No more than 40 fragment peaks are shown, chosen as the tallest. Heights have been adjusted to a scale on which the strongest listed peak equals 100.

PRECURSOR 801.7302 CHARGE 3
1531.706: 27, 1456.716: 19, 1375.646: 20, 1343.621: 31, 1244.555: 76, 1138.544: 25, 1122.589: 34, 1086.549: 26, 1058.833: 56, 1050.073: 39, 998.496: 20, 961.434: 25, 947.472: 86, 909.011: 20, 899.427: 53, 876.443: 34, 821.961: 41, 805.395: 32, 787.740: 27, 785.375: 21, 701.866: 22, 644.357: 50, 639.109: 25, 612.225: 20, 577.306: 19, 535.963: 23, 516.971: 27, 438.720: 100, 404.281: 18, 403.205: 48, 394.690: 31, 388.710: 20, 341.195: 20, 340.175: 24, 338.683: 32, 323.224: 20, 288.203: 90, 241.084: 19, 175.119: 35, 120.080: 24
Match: [TMTpro]-DQQEAALVDMVNDGVED[Dehydrated]LR (very weak, 35%) or [TMTpro]-DQQEAALVDMVND[Dehydrated]GVEDLR (very weak, 35%) or [TMTpro]-DQQEAALVDMVNDGVE[Dehydrated]DLR (very weak, 20%)
Source protein: Glutathione S-transferase P (GSTP1, P09211)
Peaks accounted for (top candidate):
y1: 175.119
y2: 288.203
y7: 785.375
b4: 805.395
b5: 876.443
y8: 899.427
b6: 947.472
y9: 998.496
y11: 1244.555
y12: 1343.621
y13: 1456.716

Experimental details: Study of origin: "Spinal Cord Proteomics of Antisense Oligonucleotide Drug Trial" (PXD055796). Taxonomy: Homo sapiens. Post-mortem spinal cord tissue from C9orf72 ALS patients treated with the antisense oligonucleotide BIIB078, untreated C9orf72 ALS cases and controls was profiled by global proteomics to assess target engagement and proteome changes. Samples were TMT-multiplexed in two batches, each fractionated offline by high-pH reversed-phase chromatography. The sample: run type: fraction series; material: spinal cord tissue; extract: high-pH reversed-phase peptide fraction; fraction: 43. Proteolysis was carried out with trypsin. Data were collected with HCD fragmentation on Orbitrap Astral.